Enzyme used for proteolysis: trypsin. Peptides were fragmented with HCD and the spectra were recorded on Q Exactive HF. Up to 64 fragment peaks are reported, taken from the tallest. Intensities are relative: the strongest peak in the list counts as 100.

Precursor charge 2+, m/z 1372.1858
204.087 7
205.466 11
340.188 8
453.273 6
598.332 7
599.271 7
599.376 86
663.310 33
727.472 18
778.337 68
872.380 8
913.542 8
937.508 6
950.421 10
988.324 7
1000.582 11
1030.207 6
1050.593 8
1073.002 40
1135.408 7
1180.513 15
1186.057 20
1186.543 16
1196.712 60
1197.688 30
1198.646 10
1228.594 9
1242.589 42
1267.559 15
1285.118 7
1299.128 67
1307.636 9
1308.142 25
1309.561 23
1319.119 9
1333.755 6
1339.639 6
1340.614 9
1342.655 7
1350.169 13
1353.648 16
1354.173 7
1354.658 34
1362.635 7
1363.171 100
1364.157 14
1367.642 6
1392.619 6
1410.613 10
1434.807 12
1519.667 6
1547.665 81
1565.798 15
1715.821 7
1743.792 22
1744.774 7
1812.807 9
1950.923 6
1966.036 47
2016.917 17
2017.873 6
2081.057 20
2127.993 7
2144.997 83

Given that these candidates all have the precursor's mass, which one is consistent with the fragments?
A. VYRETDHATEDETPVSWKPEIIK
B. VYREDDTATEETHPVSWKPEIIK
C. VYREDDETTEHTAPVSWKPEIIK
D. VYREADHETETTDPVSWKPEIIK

Which one? B, VYREDDTATEETHPVSWKPEIIK.

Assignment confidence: 0.99
Explained peaks: 340.19 internal PEI | 453.27 internal PEII | 598.33 internal PVSWK | 599.38 y5 | 663.31 b5 | 727.47 y6 | 778.34 b6 | 872.38 b15 2+ | 913.54 y7 | 950.42 b8 | 1000.58 y8 | 1073.00 b18 2+ | 1180.51 b10 | 1186.06 b20 2+ | 1196.71 y10 | 1242.59 b21 2+ | 1299.13 b22 2+ | 1309.56 b11 | 1333.76 y11 | 1363.17 precursor-H2O 2+ | 1410.61 b12 | 1434.81 y12 | 1519.67 a13 | 1547.67 b13 | 1743.79 b15 | 1812.81 b16-H2O | 1966.04 y17 | 2016.92 b17 | 2081.06 y18 | 2127.99 b18-NH3 | 2145.00 b18